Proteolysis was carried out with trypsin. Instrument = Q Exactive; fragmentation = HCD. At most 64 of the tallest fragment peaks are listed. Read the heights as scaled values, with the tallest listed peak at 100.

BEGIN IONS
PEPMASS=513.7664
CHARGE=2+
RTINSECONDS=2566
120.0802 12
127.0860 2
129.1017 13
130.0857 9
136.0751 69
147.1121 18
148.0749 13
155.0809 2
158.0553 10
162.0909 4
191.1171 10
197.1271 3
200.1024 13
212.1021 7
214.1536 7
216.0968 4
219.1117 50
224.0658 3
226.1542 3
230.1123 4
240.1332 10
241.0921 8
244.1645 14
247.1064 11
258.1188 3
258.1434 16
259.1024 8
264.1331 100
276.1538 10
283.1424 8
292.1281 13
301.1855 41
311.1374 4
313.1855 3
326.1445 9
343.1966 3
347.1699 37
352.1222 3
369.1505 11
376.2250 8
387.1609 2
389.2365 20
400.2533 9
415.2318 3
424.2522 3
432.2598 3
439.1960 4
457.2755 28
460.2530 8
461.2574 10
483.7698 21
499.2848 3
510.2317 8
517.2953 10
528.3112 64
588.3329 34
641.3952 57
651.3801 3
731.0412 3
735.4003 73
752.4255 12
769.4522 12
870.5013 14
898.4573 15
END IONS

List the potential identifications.
1. [+57.0215]-AYFAQIEK (85%)

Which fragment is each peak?
120.0802 Imm-F, 129.1017 y1-18, 130.0857 y1-17, 136.0751 Imm-Y, 147.1121 y1, 191.1171 int. FA-28, 200.1024 int. AQ, 219.1117 int. FA, 258.1434 y2-18, 264.1331 a2, 276.1538 y2, 283.1424 int. YF-28, 292.1281 b2, 311.1374 int. YF, 313.1855 int. AQI, 347.1699 int. FAQ, 389.2365 y3, 439.1960 b3, 460.2530 int. FAQI, 499.2848 y4-18, 510.2317 b4, 517.2953 y4, 588.3329 y5, 735.4003 y6, 898.4573 y7

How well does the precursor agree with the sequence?
The calculated m/z equals 513.7664; accordingly, the error equals 0.0 ppm.

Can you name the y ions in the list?
y1, y2, y3, y4, y5, y6 and y7.